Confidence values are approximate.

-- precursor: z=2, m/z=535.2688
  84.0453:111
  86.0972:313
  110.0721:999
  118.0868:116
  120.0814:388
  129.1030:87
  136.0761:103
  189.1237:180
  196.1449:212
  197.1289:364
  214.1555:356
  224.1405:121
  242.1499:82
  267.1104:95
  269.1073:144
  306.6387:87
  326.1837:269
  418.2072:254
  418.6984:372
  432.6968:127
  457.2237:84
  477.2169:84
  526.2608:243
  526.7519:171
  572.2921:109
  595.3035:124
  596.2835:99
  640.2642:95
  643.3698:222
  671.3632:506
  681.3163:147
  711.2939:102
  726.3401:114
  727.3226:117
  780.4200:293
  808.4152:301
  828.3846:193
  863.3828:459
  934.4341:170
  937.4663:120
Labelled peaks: 118.0868 is y1, 189.1237 is y2, 326.1837 is y3, 457.2237 is y4, 681.3163 is y6, 828.3846 is y7, 242.1499 is b2, 224.1405 is b2-H2O, 595.3035 is b5-H2O, 596.2835 is b5-NH3, 726.3401 is b6-H2O, 727.3226 is b6-NH3, 432.6968 is b7-NH3^2, 934.4341 is b8-H2O, 214.1555 is a2, 526.2608 is p-H2O^2, 526.7519 is p-NH3^2, 269.1073 is internal HM, 84.0453 is imm. Q-NH3, 86.0972 is imm. L/I, 110.0721 is imm. H, 120.0814 is imm. F
Proposed sequence: QLFSHMHAV
Match probability: 0.99
Mods: none | Formula: C48H72N14O12S | Monoisotopic mass: 1068.5175 Da | Mass error: +5.2 ppm | Matched intensity: 55% | Backbone bonds with an ion: 6 of 8 | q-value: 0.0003 | Taxon: Homo sapiens | Order not shown by the fragments: Q1-L2, S4-H5

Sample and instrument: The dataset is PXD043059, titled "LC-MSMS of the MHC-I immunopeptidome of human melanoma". Species of origin: Homo sapiens. Sample details: extract: MHC class I immunoprecipitated peptides. Data were acquired on peptides that had not been treated with a protease. The instrument used was orbitrap.